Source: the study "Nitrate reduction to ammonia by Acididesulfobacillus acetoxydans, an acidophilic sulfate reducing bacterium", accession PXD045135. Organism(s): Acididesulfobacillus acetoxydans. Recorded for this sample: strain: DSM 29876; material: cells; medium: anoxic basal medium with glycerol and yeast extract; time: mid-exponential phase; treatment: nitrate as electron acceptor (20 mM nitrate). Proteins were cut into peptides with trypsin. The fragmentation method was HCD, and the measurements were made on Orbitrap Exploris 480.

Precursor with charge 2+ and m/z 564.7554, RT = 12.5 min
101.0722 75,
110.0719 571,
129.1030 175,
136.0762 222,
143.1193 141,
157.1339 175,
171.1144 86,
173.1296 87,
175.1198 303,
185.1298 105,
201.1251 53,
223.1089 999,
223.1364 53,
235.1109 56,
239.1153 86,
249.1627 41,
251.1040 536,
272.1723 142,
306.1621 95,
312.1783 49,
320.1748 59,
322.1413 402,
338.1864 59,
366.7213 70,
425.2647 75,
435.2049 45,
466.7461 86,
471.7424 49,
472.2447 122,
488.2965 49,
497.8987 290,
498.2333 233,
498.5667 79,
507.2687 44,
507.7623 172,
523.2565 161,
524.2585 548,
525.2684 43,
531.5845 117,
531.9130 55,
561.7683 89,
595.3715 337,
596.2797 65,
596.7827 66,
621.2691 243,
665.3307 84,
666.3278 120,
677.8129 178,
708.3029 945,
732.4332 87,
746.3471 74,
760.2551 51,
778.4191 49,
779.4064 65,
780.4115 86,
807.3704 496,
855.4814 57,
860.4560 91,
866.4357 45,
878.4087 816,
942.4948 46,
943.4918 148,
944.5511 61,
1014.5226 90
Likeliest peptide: SYAVSGEEMR
How sure: 99%
Modifications: none
Chemical formula: C46H73N13O18S
Calculated mass: 1127.4917 Da
Matched intensity: 48%
Backbone bonds with an ion: 7 of 9
Protein: 4Fe-4S binding domain protein (DEACI_1495, A0A8S0VX41)
Protein's organism: Acididesulfobacillus acetoxydans
Order not shown by the fragments: S1-Y2, G6-E7
Assignments: 175.1198 y1, 306.1621 y2, 435.2049 y3, 621.2691 y5, 708.3029 y6, 807.3704 y7, 878.4087 y8, 251.1040 b2, 322.1413 b3, 223.1089 a2, 143.1193 internal AV-CO, 171.1144 internal AV, 235.1109 internal YA, 136.0762 Imm-Y